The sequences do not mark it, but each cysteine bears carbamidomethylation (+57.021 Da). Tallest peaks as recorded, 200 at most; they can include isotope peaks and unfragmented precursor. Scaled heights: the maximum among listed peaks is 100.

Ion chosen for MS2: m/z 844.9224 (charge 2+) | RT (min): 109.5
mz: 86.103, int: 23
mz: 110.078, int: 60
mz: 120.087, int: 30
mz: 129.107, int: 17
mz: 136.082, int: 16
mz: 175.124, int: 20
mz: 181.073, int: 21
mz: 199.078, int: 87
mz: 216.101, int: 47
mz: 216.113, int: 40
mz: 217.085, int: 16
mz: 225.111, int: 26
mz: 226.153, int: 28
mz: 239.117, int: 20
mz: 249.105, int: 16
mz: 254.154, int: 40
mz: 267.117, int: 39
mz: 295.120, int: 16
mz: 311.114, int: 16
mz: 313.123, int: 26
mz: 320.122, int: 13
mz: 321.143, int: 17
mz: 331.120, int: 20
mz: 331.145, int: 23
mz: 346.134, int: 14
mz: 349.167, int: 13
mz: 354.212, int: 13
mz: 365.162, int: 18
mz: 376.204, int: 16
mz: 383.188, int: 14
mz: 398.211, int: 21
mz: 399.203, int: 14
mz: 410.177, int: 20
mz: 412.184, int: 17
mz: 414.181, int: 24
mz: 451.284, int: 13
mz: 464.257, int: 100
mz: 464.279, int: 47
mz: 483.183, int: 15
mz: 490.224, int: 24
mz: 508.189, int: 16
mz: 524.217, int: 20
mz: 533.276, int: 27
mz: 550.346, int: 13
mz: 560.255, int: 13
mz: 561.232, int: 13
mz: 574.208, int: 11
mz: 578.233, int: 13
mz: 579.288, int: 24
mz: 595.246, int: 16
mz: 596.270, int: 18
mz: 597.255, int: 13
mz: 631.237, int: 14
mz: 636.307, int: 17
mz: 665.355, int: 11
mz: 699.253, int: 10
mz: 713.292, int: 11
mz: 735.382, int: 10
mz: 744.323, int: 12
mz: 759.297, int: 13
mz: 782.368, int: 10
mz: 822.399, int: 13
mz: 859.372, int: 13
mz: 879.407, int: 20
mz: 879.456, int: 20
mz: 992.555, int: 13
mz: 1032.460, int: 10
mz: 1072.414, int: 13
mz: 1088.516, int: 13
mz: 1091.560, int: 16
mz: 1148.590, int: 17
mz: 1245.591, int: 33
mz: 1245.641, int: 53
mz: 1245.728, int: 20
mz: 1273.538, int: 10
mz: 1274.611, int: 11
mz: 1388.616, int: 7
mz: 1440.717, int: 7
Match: NTDIPGVIGSVGN[Deamidated]AFAR, probability 0.98
Chemical formula: C73H117N21O25; Monoisotopic mass: 1687.8529 Da; Error: -13.4 ppm; Intensity explained: 35%; Backbone bonds with an ion: 13 of 16; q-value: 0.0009
Interpreted peaks: {"175.124": "y1", "199.078": "b2-NH3", "216.101": "b2", "254.154": "PGV internal", "313.123": "b3-H2O", "331.120": "b3", "376.204": "y3-NH3", "383.188": "DIPG internal", "464.257": "y4", "524.217": "b5-NH3", "579.288": "y5", "636.307": "y6", "735.382": "y7", "822.399": "y8", "879.456": "y9", "992.555": "y10", "1091.560": "y11", "1148.590": "y12", "1245.641": "y13"}

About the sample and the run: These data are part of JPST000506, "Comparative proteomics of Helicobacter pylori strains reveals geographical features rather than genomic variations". Sample conditions: organism: Helicobacter pylori. Digest: trypsin.